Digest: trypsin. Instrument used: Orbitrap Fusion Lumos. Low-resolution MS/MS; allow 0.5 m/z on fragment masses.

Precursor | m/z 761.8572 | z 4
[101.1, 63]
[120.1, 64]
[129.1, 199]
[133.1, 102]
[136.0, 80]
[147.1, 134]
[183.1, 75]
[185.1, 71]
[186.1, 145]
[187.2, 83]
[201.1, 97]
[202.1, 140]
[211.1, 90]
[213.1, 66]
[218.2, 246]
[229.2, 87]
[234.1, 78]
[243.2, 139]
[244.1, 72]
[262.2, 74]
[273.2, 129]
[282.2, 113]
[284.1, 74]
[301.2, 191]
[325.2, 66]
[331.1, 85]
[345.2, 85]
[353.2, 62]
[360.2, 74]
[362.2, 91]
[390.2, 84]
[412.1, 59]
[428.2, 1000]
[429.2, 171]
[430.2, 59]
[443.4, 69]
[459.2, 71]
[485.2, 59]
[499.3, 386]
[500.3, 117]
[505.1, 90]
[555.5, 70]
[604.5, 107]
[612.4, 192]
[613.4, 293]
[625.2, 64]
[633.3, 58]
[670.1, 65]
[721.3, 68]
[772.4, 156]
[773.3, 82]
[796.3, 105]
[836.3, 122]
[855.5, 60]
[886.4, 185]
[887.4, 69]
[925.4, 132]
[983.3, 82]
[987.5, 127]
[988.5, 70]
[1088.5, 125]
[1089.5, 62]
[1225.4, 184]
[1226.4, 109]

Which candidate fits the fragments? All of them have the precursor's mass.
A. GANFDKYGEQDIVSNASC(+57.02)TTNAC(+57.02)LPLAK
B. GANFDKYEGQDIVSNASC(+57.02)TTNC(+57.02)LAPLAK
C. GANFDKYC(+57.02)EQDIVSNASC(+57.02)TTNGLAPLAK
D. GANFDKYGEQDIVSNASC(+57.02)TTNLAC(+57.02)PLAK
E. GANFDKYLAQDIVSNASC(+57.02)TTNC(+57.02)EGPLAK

Select B (GANFDKYEGQDIVSNASC(+57.02)TTNC(+57.02)LAPLAK). Matches (b and y ions) = 21 for A, 24 for B, 13 for C, 21 for D and 12 for E.

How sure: very strong, 99%
Labelled peaks: 147.1 -> y1; 218.2 -> y2; 331.1 -> y3; 428.2 -> y4; 499.3 -> y5; 612.4 -> y6; 772.4 -> y7; 886.4 -> y8; 987.5 -> y9; 1088.5 -> y10; 243.2 -> b3; 390.2 -> b4; 505.1 -> b5; 633.3 -> b6; 796.3 -> b7; 925.4 -> b8; 1225.4 -> b11; 613.4 -> b11^2; 855.5 -> b16^2; 201.1 -> y2-17; 101.1 -> a2; 129.1 -> b2 or y1-18; 120.1 -> imm. F; 136.0 -> imm. Y; 429.2 -> y4+i; 500.3 -> y5+i; 773.3 -> y7+i; 887.4 -> y8+i; 988.5 -> y9+i; 1089.5 -> y10+i; 1226.4 -> b11+i